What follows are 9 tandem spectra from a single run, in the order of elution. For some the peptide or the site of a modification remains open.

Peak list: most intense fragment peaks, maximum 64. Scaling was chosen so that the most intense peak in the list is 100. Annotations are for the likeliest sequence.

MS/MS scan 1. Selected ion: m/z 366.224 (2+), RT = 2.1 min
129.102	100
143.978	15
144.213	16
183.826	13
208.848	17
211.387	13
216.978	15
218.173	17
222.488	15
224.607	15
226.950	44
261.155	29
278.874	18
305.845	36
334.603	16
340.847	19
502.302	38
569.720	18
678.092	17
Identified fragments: {"y5": 502.302, "y1-H2O": 129.102}
Possible identities:
  KTGLQGK (prob. 60%)
  anything else (prob. 40%)

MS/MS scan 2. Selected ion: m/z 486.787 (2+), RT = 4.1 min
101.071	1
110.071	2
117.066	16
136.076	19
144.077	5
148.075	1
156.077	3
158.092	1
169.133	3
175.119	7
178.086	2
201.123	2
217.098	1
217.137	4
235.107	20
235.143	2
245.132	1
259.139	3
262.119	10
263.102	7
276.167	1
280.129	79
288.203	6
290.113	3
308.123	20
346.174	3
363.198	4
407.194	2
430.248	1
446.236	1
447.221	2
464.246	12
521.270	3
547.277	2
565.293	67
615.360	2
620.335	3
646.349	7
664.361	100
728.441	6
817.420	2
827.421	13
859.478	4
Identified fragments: {"y1": 175.119, "y2": 288.203, "y6": 728.441, "y7": 859.478, "y7++": 430.248, "b2": 245.132, "y1-NH3": 158.092, "a2": 217.137, "immonium Q": 101.071}
Possible identities:
  LMKQPSLR (prob. 50%)
  anything else (prob. 50%)

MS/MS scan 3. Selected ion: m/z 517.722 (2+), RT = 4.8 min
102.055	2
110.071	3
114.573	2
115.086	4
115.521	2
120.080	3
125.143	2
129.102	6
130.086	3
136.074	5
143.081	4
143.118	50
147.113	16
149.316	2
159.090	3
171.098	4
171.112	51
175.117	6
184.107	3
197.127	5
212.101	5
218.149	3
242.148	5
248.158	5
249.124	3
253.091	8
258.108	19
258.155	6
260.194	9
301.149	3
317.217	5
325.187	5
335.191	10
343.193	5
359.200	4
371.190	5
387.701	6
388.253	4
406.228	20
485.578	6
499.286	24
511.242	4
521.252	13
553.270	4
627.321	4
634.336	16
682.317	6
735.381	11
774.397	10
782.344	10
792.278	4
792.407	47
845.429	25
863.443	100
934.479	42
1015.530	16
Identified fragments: none made
Possible identities: unidentified

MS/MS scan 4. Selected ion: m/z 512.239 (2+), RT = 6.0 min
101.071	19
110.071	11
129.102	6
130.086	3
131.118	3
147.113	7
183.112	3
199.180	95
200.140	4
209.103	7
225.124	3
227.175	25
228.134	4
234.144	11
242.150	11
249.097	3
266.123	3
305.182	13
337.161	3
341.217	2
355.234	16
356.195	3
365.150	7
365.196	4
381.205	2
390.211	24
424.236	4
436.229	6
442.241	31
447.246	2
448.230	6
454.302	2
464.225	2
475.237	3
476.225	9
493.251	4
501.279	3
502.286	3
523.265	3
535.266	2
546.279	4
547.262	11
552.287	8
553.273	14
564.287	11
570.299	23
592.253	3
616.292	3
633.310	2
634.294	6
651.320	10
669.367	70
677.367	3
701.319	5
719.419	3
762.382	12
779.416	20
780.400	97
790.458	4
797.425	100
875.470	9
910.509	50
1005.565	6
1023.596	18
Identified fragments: none made
Possible identities: unassigned

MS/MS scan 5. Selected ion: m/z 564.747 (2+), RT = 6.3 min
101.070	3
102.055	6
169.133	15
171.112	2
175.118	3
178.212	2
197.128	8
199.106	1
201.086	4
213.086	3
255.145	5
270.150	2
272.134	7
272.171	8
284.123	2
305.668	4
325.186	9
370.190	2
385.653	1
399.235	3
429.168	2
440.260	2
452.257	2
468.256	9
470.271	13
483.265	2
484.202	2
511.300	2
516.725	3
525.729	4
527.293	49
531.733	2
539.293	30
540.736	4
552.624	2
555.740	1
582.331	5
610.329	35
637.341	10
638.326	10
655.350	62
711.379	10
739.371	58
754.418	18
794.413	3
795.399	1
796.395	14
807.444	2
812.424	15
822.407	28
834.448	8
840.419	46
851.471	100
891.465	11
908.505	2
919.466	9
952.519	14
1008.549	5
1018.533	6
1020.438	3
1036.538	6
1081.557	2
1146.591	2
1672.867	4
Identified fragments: none made
Possible identities: not identified

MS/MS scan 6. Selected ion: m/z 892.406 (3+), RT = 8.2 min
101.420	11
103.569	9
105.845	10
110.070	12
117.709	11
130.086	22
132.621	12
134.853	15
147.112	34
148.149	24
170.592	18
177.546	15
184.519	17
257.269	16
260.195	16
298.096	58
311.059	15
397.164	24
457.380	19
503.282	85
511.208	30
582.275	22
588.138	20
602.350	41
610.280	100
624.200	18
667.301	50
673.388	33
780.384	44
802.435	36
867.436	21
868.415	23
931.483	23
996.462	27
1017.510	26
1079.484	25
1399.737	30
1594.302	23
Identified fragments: none made
Possible identities: no peptide assigned

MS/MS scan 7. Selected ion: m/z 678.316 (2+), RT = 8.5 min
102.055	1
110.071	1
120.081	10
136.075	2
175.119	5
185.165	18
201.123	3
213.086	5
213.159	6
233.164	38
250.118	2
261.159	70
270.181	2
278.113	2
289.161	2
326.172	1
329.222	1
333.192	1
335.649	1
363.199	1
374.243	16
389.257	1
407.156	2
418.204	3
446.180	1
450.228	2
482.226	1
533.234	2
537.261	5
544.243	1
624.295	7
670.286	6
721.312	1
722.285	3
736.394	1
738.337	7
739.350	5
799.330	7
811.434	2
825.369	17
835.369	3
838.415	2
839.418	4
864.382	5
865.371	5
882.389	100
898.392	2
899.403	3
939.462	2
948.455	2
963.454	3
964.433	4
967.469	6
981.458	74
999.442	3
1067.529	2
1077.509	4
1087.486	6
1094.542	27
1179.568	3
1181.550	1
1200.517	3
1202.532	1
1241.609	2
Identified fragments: none made
Possible identities: unknown

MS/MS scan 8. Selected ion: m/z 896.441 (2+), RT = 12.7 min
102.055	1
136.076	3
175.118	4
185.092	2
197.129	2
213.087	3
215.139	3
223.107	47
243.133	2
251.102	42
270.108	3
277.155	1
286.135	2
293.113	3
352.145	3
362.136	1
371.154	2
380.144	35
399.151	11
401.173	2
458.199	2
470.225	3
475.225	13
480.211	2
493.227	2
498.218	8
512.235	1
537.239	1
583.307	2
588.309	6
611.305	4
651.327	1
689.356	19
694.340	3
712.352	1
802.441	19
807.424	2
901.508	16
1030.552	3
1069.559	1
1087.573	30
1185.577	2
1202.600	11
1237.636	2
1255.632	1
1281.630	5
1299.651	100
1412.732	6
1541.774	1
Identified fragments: none made
Possible identities: no reliable match

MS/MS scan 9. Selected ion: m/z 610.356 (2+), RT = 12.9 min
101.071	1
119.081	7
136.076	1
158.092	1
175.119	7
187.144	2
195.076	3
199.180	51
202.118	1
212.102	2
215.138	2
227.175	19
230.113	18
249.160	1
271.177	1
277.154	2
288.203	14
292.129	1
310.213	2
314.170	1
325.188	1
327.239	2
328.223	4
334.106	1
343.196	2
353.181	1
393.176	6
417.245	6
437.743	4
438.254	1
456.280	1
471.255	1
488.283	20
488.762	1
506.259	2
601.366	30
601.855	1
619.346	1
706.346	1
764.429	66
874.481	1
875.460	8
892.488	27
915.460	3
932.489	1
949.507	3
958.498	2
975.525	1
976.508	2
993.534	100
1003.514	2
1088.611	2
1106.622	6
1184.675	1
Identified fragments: {"y1": 175.119, "y8": 892.488, "y9": 993.534, "y10": 1106.622, "b2": 227.175, "b3": 328.223, "y1-NH3": 158.092, "y8-H2O": 874.481, "y8-NH3": 875.460, "y8-H2O++": 437.743, "y9-H2O": 975.525, "y9-NH3": 976.508, "y9-NH3++": 488.762, "y10-H2O": 1088.611, "b3-H2O": 310.213, "a2": 199.180, "int. LT-CO": 187.144, "int. LT": 215.138, "int. YI-CO": 249.160, "int. YI": 277.154, "immonium Y": 136.076}
Possible identities:
  LLTGVEYIVGR (prob. 80%)
  anything else (prob. 20%)

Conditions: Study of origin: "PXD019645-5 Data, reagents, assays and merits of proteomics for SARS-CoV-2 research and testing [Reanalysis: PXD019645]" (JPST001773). The protease here was trypsin. Spectra from Orbitrap Fusion Lumos.